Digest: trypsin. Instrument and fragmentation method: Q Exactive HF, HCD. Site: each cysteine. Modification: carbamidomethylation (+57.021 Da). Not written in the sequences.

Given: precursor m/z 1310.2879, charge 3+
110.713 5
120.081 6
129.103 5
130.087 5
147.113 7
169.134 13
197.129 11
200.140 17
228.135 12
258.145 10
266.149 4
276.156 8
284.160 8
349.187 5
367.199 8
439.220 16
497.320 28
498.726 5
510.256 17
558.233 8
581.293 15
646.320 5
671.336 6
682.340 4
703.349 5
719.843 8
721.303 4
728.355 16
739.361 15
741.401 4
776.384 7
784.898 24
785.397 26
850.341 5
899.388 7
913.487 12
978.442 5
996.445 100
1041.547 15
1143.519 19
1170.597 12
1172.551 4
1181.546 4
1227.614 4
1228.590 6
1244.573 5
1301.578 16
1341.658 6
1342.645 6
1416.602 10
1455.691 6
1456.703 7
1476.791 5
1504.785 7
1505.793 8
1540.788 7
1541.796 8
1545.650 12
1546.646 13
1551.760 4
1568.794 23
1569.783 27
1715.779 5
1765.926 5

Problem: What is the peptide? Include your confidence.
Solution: NILRPM(ox)TAQEGNNLPVSTFNGIEDGTFPCGTAAYEK
P(correct): 99%
Not ruled out: none

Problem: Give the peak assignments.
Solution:
y_9	996.445
b_4	497.320
b_14++ M+1	785.397
b_14++	784.898
b_14	1568.794
y_10	1143.519
y_4	510.256
a_2	200.140
b_13++	728.355
y_3	439.220
y_12	1301.578
b_9	1041.547
y_7	739.361
y_5	581.293
int. PV-CO	169.134
y_14 M+1	1546.646
y_14	1545.650
b_10	1170.597
b_8	913.487
b_2	228.135
int. PV	197.129
y_13	1416.602
y_2-H2O	258.145
y_2	276.156
int. PVS	284.160
a_14 M+1	1541.796
b_13-NH3++	719.843
int. PCGTAA	558.233
b_14-CH4SO M+1	1505.793
b_14-NH3++	776.384
a_14	1540.788
b_14-CH4SO	1504.785
b_13 M+1	1456.703
y_1	147.113
y_8	899.388
b_12	1341.658
b_13	1455.691
y_23-H2O++	1228.590
b_12++	671.336
imm. F	120.081
y_1-NH3	130.087
int. PVSTFN	646.320
y_16	1715.779
y_11	1244.573
y_9++	498.726
y_9-H2O	978.442
y_1-H2O	129.103
b_6	741.401
y_6	682.340
b_14-NH3	1551.760
b_11	1227.614
int. PVS-H2O	266.149

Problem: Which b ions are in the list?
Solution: b2, b4, b6, b8, b9, b10, b11, b12, b13 and b14.

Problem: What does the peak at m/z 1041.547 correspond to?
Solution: At m/z 1041.547: b_9, corresponding to the first 9 residues (NILRPMTAQ), charge 1+.